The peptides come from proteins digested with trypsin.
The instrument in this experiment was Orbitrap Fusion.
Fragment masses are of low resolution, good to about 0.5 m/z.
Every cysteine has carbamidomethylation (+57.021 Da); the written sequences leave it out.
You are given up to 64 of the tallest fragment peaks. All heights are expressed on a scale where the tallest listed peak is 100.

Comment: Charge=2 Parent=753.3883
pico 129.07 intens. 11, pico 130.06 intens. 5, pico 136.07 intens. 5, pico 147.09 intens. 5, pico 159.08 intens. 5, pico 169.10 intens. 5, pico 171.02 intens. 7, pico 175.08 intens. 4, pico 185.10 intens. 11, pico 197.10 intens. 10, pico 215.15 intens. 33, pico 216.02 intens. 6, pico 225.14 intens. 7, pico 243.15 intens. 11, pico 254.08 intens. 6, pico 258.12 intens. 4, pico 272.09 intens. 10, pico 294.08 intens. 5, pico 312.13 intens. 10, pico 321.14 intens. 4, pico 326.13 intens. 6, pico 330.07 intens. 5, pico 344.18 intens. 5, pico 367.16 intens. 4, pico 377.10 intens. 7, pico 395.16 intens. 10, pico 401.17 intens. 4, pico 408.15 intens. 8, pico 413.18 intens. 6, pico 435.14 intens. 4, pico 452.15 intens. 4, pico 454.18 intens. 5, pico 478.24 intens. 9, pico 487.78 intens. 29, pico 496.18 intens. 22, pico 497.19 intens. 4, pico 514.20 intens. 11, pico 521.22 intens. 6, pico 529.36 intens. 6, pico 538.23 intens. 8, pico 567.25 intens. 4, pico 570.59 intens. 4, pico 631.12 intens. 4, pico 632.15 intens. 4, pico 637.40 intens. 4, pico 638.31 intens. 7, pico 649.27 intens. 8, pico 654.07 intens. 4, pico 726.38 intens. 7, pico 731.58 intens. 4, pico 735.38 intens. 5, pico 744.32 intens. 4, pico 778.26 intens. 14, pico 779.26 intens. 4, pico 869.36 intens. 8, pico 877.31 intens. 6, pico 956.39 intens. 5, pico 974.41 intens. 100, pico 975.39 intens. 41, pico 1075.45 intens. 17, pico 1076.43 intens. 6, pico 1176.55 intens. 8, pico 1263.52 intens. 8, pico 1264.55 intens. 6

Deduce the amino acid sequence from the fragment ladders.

The precursor sits at m/z 753.3883 with charge 2+, so the neutral mass is 1504.762 Da.

In the y series, reading runs from the C-terminus and begins at water plus a proton (19.018):
y1 147.09: +128.07 = K/Q
y3 321.14: +174.05 = a mass that would fit S + S
y4 408.15: +87.01 = S
y5 521.22: +113.07 = L/I
y6 649.27: +128.05 = K/Q
y7 778.26: +128.99 = E
y8 877.31: +99.05 = V
y9 974.41: +97.10 = P
y10 1075.45: +101.04 = T
y11 1176.55: +101.10 = T
y12 1263.52: +86.97 = S
MH+ minus the last y ion: 242.25 = a gap consistent with E + L/I, or K/Q + N

b series from the N-terminal end, starting value H+ (1.007):
b2 243.15: +242.14 = a gap consistent with E + L/I, or K/Q + N
b3 330.07: +86.92 = S

Sequence with mass gaps: <242.14>STTPVE(K/Q)LS<174.05>(K/Q). L is written for L/I.

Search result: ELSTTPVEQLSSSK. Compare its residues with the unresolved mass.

EL accounts for the 242.14 gap (calc. 242.127).
SS accounts for the 174.05 gap (calc. 174.064).
Whole peptide: calculated 1504.762 Da, measured 1504.762.

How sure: 0.99
Assigned peaks: 974.41 -> y9, 975.39 -> y9 iso1, 215.15 -> a2, 487.78 -> y9^2, 1075.45 -> y10, 778.26 -> y7, 514.20 -> b5-H2O, 243.15 -> b2, 129.07 -> y1-H2O, 312.13 -> b3-H2O, 1176.55 -> y11, 1263.52 -> y12, 649.27 -> y6, 538.23 -> y10^2, 408.15 -> y4, 225.14 -> b2-H2O, 877.31 -> y8, 521.22 -> y5, 1264.55 -> y12 iso1, 1076.43 -> y10 iso1, 413.18 -> b4-H2O, 147.09 -> y1, 330.07 -> b3, 956.39 -> y9-H2O, 321.14 -> y3, 744.32 -> p-H2O^2, 779.26 -> y7 iso1